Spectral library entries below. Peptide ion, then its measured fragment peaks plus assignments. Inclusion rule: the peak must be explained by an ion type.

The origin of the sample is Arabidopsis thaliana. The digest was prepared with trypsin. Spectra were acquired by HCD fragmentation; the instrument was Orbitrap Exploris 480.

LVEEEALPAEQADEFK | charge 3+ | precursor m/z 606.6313
1034.484: 100 "y9"
517.745: 74 "y9++"
120.081: 66 "imm F"
185.166: 66 "a2"
866.392: 61 "y7"
671.328: 51 "b6"
937.429: 50 "y8"
169.098: 46 "int PA"
147.113: 39 "y1"
129.103: 39 "y1-H2O"
141.103: 38 "int PA-CO"
201.088: 38 "int EA"
294.183: 37 "y2"
609.288: 36 "y5"
737.347: 35 "y6"
298.141: 35 "int PAE"
538.252: 30 "y4"
213.161: 26 "b2"
249.124: 25 "int EF-CO"
370.126: 24 "int EEE-H2O"
259.094: 23 "int EE"
784.410: 22 "b7"
330.130: 22 "int EEA"
130.087: 21 "y1-NH3"
459.174: 21 "int EEEA"
720.324: 19 "y6-NH3"
241.083: 19 "int EE-H2O"
600.292: 18 "b5"
388.137: 16 "int EEE"
848.382: 16 "y7-H2O"
426.200: 16 "int PAEQ"
612.265: 15 "int PAEQAD"
316.115: 13 "int ADE"
229.119: 13 "int VE"
314.173: 12 "int EAL"
423.226: 12 "y3"
342.203: 12 "b3"
277.119: 11 "int EF"
405.216: 9 "y3-H2O"
643.332: 9 "a6"
1147.566: 9 "y10"
201.124: 9 "int VE-CO"
509.234: 9 "y9-NH3++"
ID confidence: 99%

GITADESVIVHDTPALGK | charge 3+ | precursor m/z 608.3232
143.118: 100 "a2"
838.444: 32 "y8"
937.511: 28 "y9"
171.113: 25 "b2"
145.097: 24 "int TA-CO"
204.135: 23 "y2"
740.887: 19 "y14++"
1050.594: 15 "y10"
485.309: 14 "y5"
586.356: 13 "y6"
419.726: 12 "y8++"
317.219: 12 "y3"
776.407: 12 "y15++"
173.093: 12 "int TA"
618.854: 11 "y12++"
701.383: 11 "y7"
826.928: 11 "y16++"
129.102: 10 "y1-H2O"
147.113: 9 "y1"
272.162: 9 "b3"
254.151: 9 "b3-H2O"
130.087: 8 "y1-NH3"
288.120: 7 "int TAD"
469.261: 7 "y9++"
186.124: 7 "y2-H2O"
245.077: 6 "int DE"
683.374: 6 "y13++"
1236.701: 6 "y12"
431.178: 6 "int DESV"
525.802: 5 "y10++"
187.072: 5 "int AD"
332.109: 5 "int DES"
217.082: 4 "int ES"
325.188: 4 "b4-H2O"
314.100: 4 "int DES-H2O"
731.881: 4 "y14-H2O++"
403.148: 4 "int ADES"
602.651: 4 "parent-NH3+++"
1149.666: 3 "y11"
820.431: 3 "y8-H2O"
187.108: 3 "y2-NH3"
755.362: 3 "b8-H2O"
ID confidence: 99%

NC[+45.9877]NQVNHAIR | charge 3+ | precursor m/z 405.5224
175.120: 100 "y1"
610.345: 73 "y5"
305.676: 68 "y5++"
410.724: 67 "y7-NH3++"
709.414: 53 "y6"
496.300: 42 "y4"
359.242: 39 "y3"
355.210: 28 "y6++"
297.161: 22 "y5-NH3++"
288.202: 21 "y2"
248.654: 19 "y4++"
236.053: 19 "a2"
ID confidence: 99%

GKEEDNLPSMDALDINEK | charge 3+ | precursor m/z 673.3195
618.310: 100 "y5"
917.461: 83 "y8"
731.394: 79 "y6"
129.102: 78 "y1-H2O"
786.364: 70 "b7"
802.431: 58 "y7"
147.113: 58 "y1"
1135.532: 56 "y10"
390.200: 50 "y3"
503.285: 40 "y4"
431.160: 40 "int PSMD"
1048.502: 38 "y9"
769.345: 32 "b7-NH3"
952.443: 27 "b9-H2O"
1232.583: 26 "y11"
616.798: 25 "y11++"
656.256: 24 "b6-NH3"
130.087: 24 "y1-NH3"
300.156: 21 "int DAL"
758.369: 19 "a7"
768.353: 18 "b7-H2O"
559.236: 16 "b5"
276.157: 15 "y2"
373.172: 15 "y3-NH3"
444.211: 13 "b4"
415.185: 12 "int DALD"
ID confidence: 99%

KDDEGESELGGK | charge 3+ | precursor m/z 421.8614
261.157: 100 "y3"
374.241: 72 "y4"
129.103: 65 "y1-H2O"
590.316: 47 "y6"
147.113: 38 "y1"
204.135: 34 "y2"
545.221: 23 "b5"
217.083: 21 "int ES"
527.210: 21 "b5-H2O"
130.087: 20 "y1-NH3"
674.264: 18 "b6"
503.285: 17 "y5"
359.157: 17 "b3"
485.273: 17 "y5-H2O"
488.200: 15 "b4"
244.130: 12 "b2"
872.329: 11 "b8-H2O"
199.072: 11 "int ES-H2O"
186.124: 10 "y2-H2O"
890.340: 10 "b8"
743.285: 9 "b7-H2O"
187.072: 9 "int EG"
226.119: 8 "b2-H2O"
189.088: 8 "int ES-CO"
171.077: 7 "b3-H2O++"
231.062: 7 "int DD"
761.300: 7 "b7"
656.256: 7 "b6-H2O"
701.349: 6 "y7-H2O"
187.624: 5 "y4++"
203.067: 5 "int DD-CO"
286.656: 4 "y6-H2O++"
758.374: 4 "y8-H2O"
159.077: 4 "int EG-CO"
171.113: 4 "int LG"
470.188: 4 "b4-H2O"
719.358: 4 "y7"
572.309: 4 "y6-H2O"
243.147: 3 "y3-H2O"
ID confidence: 99%

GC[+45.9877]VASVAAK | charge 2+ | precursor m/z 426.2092
546.326: 100 "y6"
179.031: 54 "a2"
475.290: 46 "y5"
645.394: 43 "y7"
129.103: 40 "y1-H2O"
207.026: 34 "b2"
147.113: 32 "y1"
289.188: 30 "y3"
218.150: 28 "y2"
258.146: 26 "int VAS"
240.135: 19 "int VAS-H2O"
329.183: 17 "int ASVA"
130.087: 15 "y1-NH3"
388.258: 10 "y4"
306.095: 9 "b3"
528.315: 7 "y6-H2O"
242.151: 5 "int VAA"
357.215: 4 "int VASV"
ID confidence: 99%